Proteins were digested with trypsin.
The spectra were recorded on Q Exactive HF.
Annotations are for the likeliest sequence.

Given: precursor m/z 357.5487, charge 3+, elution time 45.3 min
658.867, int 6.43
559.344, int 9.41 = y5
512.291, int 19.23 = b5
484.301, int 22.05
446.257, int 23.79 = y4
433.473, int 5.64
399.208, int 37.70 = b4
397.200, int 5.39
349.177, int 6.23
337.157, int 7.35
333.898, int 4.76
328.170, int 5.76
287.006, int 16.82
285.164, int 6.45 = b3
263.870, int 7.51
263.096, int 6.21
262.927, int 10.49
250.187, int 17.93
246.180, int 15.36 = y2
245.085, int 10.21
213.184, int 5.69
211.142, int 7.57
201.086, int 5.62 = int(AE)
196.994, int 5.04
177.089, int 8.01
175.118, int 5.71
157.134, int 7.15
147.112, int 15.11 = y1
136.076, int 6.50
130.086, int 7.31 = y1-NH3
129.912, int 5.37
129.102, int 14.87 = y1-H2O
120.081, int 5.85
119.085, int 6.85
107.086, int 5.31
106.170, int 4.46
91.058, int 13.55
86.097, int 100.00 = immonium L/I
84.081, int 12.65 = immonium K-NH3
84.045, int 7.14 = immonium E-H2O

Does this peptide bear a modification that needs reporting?
No modifications to list.

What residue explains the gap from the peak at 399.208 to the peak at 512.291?
That is a gap of 113.083, so it matches leucine or isoleucine (L/I) (residue mass 113.084).

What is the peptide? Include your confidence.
{"RGANILAEVK": "99%"}